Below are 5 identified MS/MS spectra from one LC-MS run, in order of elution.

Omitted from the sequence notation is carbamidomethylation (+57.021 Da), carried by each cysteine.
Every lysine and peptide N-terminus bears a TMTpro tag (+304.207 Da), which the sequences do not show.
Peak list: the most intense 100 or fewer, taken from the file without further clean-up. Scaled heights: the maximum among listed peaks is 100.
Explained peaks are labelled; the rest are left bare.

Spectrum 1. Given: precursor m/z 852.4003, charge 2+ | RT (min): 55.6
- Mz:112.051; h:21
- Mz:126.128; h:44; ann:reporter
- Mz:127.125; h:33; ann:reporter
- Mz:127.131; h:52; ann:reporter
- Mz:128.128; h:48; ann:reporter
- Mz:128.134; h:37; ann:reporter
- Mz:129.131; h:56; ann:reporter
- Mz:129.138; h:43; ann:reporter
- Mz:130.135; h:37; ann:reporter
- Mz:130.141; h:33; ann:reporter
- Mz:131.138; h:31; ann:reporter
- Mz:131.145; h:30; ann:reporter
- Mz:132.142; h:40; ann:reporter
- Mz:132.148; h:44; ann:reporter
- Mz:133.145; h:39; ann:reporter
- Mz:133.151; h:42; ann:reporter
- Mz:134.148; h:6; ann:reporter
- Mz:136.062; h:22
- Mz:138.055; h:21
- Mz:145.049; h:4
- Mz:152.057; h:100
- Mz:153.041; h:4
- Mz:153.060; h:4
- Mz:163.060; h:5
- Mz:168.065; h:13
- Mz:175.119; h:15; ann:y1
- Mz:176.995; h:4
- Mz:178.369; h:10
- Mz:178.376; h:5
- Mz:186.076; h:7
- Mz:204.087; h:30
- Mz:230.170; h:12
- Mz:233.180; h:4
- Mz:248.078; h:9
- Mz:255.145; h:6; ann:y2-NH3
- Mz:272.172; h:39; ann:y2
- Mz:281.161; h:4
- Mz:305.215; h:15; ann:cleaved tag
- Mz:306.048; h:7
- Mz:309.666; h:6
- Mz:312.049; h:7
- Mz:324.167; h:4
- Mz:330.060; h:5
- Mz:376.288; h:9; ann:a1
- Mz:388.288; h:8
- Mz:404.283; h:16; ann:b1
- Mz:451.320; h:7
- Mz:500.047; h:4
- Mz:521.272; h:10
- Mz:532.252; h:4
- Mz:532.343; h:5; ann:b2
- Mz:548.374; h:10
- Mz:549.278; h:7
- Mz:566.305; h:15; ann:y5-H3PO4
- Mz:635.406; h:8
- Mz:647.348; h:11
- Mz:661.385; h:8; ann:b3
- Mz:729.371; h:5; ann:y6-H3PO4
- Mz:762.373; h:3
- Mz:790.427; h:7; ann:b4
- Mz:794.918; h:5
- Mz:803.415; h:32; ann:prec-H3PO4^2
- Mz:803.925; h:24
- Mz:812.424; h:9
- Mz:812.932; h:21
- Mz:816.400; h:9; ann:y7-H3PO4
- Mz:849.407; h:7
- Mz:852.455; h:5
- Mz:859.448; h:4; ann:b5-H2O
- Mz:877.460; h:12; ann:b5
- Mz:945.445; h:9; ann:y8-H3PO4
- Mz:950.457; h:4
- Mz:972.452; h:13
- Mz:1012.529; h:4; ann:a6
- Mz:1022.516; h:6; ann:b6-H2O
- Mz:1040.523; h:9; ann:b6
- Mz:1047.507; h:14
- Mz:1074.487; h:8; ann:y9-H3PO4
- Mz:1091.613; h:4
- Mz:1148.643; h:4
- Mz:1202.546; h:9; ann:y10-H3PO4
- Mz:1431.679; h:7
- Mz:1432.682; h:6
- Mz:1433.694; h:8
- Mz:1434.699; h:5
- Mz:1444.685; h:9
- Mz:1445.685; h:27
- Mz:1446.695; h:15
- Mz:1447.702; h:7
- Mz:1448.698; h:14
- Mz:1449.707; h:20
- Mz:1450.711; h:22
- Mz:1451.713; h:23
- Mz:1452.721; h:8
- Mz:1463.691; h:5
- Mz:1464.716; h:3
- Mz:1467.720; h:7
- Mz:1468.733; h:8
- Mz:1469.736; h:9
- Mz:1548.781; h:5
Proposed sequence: VQEESYPQS[+79.9663]PR
Estimated probability: 99%
Alternatives: nothing close
Bonds covered: 8 of 10
Taxon: Mus musculus
Residues the ladder does not order: P7-S9

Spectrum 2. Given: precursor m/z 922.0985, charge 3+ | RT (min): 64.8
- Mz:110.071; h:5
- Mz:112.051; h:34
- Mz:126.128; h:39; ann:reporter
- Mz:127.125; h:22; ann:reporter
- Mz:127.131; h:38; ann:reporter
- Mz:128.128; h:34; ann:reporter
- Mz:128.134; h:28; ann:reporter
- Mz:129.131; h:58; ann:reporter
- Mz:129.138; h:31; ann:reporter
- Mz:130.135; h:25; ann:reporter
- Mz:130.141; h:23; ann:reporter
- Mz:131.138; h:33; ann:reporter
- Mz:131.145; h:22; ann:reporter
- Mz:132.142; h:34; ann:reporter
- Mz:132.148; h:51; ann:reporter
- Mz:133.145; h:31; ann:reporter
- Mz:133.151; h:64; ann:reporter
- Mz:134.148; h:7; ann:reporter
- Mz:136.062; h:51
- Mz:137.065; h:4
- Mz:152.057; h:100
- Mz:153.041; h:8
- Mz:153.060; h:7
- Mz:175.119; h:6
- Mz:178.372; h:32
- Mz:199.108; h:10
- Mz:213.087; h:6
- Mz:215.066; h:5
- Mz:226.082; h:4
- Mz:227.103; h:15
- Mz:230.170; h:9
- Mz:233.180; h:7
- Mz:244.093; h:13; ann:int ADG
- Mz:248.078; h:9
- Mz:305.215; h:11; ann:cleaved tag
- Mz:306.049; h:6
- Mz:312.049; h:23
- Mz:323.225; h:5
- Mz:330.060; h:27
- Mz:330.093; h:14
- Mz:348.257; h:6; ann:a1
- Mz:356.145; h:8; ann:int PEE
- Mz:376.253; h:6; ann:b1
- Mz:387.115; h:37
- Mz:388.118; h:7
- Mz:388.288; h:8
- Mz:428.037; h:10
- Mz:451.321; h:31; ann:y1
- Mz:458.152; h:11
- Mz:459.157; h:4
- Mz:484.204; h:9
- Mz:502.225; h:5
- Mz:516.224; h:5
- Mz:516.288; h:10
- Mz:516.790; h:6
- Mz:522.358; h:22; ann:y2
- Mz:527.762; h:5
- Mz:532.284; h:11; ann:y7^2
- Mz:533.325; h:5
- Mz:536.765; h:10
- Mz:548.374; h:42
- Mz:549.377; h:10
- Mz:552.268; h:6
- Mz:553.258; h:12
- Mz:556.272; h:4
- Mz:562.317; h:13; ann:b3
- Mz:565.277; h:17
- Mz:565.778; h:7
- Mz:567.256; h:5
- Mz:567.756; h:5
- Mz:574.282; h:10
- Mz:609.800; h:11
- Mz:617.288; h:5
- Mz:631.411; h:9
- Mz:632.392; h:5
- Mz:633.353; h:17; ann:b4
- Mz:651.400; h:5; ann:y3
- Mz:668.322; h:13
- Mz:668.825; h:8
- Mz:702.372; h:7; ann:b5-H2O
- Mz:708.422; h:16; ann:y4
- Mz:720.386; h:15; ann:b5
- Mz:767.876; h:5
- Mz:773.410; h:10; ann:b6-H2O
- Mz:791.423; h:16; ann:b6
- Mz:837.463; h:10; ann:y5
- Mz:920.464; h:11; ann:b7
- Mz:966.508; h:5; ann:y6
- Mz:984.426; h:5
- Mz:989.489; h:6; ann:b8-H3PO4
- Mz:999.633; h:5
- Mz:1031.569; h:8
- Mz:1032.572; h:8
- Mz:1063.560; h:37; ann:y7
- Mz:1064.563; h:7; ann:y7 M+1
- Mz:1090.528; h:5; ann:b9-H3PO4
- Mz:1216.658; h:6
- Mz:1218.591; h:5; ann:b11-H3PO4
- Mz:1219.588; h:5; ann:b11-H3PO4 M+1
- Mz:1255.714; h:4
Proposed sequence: AGEASAES[+79.9663]TGAADGAAPEEGEAK
Estimated probability: 85%
Alternatives: AGEASAEST[+79.9663]GAADGAAPEEGEAK (confidence 10%)
Bonds covered: 13 of 22
Taxon: Mus musculus
Residues the ladder does not order: G2-E3, S8-A16

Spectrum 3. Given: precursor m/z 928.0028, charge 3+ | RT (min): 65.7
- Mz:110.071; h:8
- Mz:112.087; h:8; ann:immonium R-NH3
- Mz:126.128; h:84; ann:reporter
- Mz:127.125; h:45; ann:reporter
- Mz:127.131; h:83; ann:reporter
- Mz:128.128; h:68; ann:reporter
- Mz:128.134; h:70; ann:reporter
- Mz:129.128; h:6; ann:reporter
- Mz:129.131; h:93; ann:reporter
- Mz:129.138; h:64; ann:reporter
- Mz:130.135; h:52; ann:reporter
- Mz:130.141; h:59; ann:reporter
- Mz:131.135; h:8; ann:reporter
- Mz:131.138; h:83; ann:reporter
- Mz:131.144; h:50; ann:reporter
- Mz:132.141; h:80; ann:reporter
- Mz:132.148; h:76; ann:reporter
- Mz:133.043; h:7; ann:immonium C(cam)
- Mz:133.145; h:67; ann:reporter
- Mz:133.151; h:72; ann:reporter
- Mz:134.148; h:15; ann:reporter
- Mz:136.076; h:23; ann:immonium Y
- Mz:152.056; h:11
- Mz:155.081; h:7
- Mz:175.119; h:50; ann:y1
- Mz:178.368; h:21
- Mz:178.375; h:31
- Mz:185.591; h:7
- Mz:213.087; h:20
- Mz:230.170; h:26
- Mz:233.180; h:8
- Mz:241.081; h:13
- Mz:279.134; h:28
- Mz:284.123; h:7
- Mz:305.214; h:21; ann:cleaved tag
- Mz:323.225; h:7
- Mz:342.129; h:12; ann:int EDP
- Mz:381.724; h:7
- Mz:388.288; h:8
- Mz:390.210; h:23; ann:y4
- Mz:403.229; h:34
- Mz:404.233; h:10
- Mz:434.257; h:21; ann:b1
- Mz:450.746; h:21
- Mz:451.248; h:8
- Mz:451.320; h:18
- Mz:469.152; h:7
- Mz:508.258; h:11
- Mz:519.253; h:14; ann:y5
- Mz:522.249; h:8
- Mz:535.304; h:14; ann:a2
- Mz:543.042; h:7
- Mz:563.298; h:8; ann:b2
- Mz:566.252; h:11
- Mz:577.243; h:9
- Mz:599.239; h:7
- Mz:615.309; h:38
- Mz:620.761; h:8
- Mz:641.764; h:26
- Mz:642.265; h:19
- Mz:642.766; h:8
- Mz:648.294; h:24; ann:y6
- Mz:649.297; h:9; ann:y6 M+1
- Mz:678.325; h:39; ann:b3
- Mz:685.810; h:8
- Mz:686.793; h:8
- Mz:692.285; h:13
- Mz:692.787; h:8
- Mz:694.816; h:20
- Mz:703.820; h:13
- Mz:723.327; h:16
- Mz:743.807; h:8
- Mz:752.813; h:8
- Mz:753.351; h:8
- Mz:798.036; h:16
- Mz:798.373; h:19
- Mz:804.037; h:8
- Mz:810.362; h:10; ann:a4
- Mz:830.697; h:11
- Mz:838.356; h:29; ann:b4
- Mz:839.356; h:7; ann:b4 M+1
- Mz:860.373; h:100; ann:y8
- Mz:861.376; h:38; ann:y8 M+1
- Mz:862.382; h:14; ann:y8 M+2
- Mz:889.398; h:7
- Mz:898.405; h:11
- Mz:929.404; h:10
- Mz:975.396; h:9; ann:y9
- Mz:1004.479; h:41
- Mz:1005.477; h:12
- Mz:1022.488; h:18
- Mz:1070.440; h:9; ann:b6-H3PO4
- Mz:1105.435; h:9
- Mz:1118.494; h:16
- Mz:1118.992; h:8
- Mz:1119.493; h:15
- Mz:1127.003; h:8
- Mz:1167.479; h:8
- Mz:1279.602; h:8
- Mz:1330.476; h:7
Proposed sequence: EEDCYS[+79.9663]ET[+79.9663]EAEDPDEEAGSR
Estimated probability: 90%
Alternatives: EEDCY[+79.9663]S[+79.9663]ETEAEDPDEEAGSR (confidence 5%)
Bonds covered: 10 of 19
Taxon: Mus musculus
Residues the ladder does not order: Y5-E11, P13-D14, A17-S19

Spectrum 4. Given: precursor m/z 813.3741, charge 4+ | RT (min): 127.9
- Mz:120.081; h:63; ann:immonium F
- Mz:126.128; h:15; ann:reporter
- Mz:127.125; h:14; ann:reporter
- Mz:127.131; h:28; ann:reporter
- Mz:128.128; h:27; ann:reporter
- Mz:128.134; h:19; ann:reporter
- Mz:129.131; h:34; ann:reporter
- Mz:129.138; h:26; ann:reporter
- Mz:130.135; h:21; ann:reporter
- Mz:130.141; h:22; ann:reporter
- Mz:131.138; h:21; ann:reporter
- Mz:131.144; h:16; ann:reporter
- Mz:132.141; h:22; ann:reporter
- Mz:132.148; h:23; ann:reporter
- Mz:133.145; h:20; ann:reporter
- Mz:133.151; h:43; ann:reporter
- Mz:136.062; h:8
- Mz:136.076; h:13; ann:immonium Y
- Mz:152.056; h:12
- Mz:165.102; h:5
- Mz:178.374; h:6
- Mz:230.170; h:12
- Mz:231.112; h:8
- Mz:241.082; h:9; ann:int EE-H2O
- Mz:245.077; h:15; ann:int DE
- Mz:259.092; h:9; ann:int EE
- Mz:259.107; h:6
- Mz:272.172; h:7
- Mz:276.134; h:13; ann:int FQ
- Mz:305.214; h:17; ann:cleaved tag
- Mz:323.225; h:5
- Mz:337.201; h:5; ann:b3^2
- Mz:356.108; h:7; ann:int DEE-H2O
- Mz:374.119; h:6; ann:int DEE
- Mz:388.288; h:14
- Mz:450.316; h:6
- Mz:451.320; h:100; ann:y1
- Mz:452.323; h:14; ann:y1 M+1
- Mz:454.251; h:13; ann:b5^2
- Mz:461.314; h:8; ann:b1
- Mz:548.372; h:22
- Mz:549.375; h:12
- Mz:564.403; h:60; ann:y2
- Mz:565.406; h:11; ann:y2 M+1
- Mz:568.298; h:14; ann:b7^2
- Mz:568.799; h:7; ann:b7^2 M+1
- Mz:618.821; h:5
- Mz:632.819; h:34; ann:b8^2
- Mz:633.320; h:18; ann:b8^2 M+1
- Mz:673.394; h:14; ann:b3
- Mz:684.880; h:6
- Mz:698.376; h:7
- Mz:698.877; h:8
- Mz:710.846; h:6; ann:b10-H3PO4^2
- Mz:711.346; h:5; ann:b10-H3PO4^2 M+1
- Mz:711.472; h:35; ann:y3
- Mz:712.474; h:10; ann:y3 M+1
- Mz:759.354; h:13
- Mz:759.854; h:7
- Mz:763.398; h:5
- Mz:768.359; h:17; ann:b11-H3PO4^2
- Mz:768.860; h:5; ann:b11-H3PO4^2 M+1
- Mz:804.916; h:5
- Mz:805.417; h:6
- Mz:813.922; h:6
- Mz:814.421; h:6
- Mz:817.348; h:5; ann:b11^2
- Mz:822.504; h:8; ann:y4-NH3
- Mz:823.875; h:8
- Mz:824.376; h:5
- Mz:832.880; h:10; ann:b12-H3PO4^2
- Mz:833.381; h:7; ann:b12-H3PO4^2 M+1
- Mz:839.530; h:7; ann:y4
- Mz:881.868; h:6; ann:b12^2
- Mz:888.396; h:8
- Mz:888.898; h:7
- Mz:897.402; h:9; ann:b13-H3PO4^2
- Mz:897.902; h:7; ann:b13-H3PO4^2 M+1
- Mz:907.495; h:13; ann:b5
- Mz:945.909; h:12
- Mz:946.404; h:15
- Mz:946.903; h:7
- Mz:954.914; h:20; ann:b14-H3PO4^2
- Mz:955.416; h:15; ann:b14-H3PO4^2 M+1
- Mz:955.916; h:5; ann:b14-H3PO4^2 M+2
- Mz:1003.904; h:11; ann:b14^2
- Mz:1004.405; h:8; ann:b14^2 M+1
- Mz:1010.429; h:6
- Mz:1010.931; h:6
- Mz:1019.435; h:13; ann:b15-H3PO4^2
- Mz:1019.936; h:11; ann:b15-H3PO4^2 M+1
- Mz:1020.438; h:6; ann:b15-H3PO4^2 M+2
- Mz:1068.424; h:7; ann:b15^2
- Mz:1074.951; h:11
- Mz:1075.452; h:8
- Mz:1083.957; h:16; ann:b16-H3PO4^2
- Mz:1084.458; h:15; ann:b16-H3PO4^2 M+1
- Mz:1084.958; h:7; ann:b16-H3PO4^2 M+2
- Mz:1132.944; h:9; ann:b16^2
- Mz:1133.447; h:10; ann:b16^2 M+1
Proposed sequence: RPDYAPMESS[+79.9663]DEEDEEFQFIK
Estimated probability: 85%
Alternatives: RPDYAPMES[+79.9663]SDEEDEEFQFIK (confidence 15%)
Bonds covered: 14 of 20
Taxon: Mus musculus
Residues the ladder does not order: P2-D3, Y4-A5, P6-M7, S9-D11, E13-D14

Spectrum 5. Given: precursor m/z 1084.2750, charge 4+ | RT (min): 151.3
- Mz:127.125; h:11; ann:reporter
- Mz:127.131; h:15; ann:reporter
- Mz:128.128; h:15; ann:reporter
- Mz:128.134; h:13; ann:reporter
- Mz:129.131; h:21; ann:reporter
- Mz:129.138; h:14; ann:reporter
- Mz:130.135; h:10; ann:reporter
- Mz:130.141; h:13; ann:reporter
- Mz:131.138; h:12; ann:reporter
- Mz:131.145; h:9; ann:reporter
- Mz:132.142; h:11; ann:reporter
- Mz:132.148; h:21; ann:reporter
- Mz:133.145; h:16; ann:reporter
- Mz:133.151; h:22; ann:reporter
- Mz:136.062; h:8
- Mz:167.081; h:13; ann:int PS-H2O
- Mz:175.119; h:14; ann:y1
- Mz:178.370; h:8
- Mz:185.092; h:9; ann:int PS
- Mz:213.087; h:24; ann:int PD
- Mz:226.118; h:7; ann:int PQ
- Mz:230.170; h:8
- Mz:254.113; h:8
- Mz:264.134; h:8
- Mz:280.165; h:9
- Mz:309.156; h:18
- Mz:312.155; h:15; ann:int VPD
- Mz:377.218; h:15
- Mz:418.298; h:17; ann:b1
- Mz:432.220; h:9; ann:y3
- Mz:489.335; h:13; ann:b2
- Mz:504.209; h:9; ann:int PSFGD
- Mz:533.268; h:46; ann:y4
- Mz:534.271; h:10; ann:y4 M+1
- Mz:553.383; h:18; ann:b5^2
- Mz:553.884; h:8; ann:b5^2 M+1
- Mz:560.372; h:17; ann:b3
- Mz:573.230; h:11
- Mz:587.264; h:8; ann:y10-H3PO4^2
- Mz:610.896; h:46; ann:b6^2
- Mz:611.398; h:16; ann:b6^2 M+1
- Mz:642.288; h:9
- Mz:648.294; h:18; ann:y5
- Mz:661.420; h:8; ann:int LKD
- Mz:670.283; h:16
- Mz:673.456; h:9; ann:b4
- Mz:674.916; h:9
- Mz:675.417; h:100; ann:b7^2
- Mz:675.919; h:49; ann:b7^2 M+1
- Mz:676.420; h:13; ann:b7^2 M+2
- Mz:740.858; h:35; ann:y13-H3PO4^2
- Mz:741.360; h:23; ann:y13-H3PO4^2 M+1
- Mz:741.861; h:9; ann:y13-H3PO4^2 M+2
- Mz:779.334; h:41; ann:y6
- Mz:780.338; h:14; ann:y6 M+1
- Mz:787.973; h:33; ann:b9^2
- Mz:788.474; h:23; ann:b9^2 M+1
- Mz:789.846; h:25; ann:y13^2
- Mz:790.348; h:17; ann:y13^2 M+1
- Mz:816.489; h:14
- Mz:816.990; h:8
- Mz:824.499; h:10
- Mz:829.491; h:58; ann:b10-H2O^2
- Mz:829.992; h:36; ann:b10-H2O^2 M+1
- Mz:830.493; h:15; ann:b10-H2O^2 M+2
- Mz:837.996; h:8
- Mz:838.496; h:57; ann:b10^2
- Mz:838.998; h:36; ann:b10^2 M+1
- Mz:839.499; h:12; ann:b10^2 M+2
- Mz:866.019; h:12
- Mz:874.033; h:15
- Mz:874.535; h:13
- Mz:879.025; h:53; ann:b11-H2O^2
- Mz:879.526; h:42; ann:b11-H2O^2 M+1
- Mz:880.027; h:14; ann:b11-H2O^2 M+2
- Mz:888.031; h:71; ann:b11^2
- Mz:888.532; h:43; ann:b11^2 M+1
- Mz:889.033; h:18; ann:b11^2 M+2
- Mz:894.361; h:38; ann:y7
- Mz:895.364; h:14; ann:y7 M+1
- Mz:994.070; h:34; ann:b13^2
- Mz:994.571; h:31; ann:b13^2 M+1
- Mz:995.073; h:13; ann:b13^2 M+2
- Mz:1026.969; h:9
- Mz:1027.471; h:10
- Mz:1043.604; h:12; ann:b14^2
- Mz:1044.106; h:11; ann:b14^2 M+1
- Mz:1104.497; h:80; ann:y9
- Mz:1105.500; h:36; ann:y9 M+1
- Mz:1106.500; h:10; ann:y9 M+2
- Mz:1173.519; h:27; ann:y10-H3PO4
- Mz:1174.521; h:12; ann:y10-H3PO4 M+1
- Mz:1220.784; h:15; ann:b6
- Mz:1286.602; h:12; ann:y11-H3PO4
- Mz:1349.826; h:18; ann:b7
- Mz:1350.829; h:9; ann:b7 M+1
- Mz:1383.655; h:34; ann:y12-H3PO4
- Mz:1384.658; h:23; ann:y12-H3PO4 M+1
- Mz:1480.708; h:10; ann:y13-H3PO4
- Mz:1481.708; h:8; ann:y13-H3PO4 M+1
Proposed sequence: LAALKDEPQTVPDVPSFGDS[+79.9663]PPLS[+79.9663]PIDMDTQER
Estimated probability: 85%
Alternatives: LAALKDEPQTVPDVPS[+79.9663]FGDSPPLS[+79.9663]PIDMDTQER (confidence 15%)
Bonds covered: 20 of 32
Taxon: Mus musculus
Residues the ladder does not order: P8-Q9, P12-D13, P15-S20, P21-S24, P25-I26, Q31-E32

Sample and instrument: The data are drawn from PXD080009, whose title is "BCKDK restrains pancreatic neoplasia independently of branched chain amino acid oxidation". The sample analysed here came from Mus musculus. Sample conditions: material: pancreas tissue; extract: phosphopeptide enrichment (Fe-NTA). Enzymatic digestion was performed using trypsin. MS2 spectra: HCD, acquired on Orbitrap Fusion Lumos.